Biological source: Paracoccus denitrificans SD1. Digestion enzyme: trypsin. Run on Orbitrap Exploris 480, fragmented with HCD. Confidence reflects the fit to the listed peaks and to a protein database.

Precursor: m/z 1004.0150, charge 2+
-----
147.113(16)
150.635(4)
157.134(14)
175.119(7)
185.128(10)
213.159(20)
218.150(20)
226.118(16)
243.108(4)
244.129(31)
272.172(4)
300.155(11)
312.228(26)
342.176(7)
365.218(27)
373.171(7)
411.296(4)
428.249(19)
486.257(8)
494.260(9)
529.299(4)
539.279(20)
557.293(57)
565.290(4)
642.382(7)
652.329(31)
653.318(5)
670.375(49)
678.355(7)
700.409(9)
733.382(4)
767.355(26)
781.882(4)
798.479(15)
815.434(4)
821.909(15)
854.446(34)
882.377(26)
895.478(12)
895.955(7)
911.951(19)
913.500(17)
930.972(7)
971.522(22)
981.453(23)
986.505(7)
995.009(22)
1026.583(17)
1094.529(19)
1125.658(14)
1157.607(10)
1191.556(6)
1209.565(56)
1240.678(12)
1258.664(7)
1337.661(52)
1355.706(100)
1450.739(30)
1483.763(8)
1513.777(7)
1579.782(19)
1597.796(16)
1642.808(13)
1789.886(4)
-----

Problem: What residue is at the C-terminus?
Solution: Lysine, K.

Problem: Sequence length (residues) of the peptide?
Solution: Residues: 18.

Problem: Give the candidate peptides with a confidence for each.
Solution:
  AIDKEIKDIVN(deam)DSAEFAK [firm]

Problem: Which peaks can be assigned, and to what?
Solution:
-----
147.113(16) y1
150.635(4) ?
157.134(14) a2
175.119(7) ?
185.128(10) b2
213.159(20) internal IV
218.150(20) y2
226.118(16) ?
243.108(4) ?
244.129(31) internal DK
272.172(4) ?
300.155(11) b3
312.228(26) ?
342.176(7) ?
365.218(27) y3
373.171(7) internal DKE
411.296(4) ?
428.249(19) b4
486.257(8) internal IDKE
494.260(9) y4
529.299(4) a5
539.279(20) b5-H2O
557.293(57) b5
565.290(4) ?
642.382(7) a6
652.329(31) y6
653.318(5) ?
670.375(49) b6
678.355(7) b12++
700.409(9) ?
733.382(4) ?
767.355(26) y7
781.882(4) y14-NH3++
798.479(15) b7
815.434(4) ?
821.909(15) b15++
854.446(34) y15++
882.377(26) y8
895.478(12) b8-H2O
895.955(7) ?
911.951(19) y16++
913.500(17) b8
930.972(7) b17++
971.522(22) ?
981.453(23) y9
986.505(7) ?
995.009(22) parent-H2O++
1026.583(17) b9
1094.529(19) y10
1125.658(14) b10
1157.607(10) ?
1191.556(6) y11-H2O
1209.565(56) y11
1240.678(12) b11
1258.664(7) ?
1337.661(52) y12
1355.706(100) b12
1450.739(30) y13
1483.763(8) ?
1513.777(7) b14
1579.782(19) y14
1597.796(16) ?
1642.808(13) b15
1789.886(4) b16
-----

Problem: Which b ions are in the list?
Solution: b2, b3, b4, b5, b6, b7, b8, b9, b10, b11, b12, b14, b15, b16 and b17.

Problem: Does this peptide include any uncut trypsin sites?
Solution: Missed cleavages: 2; C-terminal to K4 and K7.

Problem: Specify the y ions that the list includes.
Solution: y1, y2, y3, y4, y6, y7, y8, y9, y10, y11, y12, y13, y14, y15 and y16.